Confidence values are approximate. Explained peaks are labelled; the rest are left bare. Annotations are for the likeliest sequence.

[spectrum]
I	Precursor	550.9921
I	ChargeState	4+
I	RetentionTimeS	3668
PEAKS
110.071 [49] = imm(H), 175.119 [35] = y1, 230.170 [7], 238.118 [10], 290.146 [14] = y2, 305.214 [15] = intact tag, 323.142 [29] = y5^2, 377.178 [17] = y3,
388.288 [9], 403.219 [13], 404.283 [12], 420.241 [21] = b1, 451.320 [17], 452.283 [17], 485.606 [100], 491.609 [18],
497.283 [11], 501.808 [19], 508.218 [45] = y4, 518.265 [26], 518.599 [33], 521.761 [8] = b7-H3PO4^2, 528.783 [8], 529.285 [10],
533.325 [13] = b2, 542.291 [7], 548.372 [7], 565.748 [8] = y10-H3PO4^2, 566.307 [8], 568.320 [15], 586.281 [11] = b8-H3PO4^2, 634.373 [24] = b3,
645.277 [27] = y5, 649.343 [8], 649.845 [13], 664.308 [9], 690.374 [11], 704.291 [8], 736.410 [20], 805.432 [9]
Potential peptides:
1. [TMTpro]-DLTHSDS[Phospho]ESSLHMSDR (confidence 80%)
2. [TMTpro]-DLTHS[Phospho]DSESSLHMSDR (confidence 10%)
Source protein: Stromal interaction molecule 1 (Stim1, P70302) | Location: 515-530

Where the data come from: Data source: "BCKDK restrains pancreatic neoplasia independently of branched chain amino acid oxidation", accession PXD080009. The sample was sourced from Mus musculus. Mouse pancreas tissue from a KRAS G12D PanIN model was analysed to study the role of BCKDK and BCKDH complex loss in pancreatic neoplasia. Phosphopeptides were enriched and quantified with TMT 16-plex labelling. The sample: material: pancreas tissue; extract: phosphopeptide enrichment (Fe-NTA). The proteins underwent trypsin digestion. Recorded with HCD fragmentation (instrument: Orbitrap Fusion Lumos).